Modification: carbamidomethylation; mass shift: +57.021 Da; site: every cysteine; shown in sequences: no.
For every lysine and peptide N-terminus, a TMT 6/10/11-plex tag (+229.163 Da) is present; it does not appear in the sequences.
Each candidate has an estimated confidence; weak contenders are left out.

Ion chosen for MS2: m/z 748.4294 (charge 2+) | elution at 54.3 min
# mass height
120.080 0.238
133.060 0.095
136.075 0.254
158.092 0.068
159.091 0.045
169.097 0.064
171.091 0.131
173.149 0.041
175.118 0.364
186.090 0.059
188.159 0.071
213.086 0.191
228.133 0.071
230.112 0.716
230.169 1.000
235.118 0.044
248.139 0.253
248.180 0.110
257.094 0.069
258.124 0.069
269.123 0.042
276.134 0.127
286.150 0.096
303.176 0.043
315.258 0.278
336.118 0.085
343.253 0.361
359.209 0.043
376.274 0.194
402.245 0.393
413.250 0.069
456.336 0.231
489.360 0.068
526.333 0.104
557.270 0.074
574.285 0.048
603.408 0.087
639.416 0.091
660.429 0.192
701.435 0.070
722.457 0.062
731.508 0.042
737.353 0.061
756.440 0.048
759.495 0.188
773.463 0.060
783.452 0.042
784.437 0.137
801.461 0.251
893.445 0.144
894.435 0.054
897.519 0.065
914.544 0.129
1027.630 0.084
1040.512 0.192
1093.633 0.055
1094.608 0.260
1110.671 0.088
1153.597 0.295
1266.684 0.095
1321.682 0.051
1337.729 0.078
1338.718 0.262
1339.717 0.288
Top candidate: ILFGVYGDVQR (0.99)
PTMs: only the fixed ones
Elemental formula: C67[13C]4H111N16[15N]O18
Monoisotopic mass: 1494.8398 Da
Mass error: +3.0 ppm
Matched intensity: 51%
Bond coverage: 8 of 10
Source protein: Polypyrimidine tract-binding protein 1 (PTBP1, P26599)
Taxon: Homo sapiens
Stretches of unproven order: Y6-D8
Ion assignments:
mz,ion
175.12,y1
303.18,y2
402.25,y3
737.35,y6
893.45,y8
1040.51,y9
1153.60,y10
343.25,b1
456.34,b2
603.41,b3
660.43,b4
759.50,b5
1094.61,b8
158.09,y1-NH3
286.15,y2-NH3
557.27,y5-NH3
315.26,a1
336.12,internal YGD
120.08,F immonium
136.08,Y immonium
230.17,intact tag

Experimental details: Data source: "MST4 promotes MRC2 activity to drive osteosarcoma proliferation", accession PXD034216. Species of origin: Homo sapiens. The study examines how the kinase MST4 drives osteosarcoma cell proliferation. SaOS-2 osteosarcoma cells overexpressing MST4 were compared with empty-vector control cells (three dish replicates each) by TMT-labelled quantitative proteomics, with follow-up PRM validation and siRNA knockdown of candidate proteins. Sample conditions: strain: SaOS-2; material: osteosarcoma cells; tmt mix: MST4 overexpression and empty vector control, three replicates each. Proteins were digested with trypsin. Instrument: Orbitrap Fusion; fragmentation: HCD.